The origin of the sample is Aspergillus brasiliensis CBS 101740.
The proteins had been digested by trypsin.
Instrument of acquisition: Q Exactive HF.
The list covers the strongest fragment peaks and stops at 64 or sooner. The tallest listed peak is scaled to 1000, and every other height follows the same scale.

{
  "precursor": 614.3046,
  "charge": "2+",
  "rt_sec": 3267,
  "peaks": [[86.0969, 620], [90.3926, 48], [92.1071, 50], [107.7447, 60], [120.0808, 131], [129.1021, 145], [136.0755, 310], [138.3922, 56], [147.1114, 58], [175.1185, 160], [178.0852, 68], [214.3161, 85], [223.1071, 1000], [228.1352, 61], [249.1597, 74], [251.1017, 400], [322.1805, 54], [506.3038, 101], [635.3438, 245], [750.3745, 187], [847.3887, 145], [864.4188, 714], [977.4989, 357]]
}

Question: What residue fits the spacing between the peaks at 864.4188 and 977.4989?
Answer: The gap equals 113.0801 and corresponds to leucine or isoleucine (L/I), which has a residue mass of 113.0841.

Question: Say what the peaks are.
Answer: y1 = 175.12 | y4 = 506.30 | y5 = 635.34 | y6 = 750.37 | y7 = 864.42 | y8 = 977.50 | b2 = 251.10 | y7-NH3 = 847.39 | a2 = 223.11 | int IN = 228.14 | imm. L/I = 86.10 | imm. F = 120.08 | imm. Y = 136.08

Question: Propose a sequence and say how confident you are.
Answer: SYINDEALFR
Conf.: 0.99

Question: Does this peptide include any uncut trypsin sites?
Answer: No, none.

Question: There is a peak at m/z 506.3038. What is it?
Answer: The peak at m/z 506.3038 is assigned to y4, which represents the last 4 residues (ALFR), charge 1+.

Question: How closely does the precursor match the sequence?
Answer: From the calculated m/z, 614.3039, an error of +1.2 ppm follows.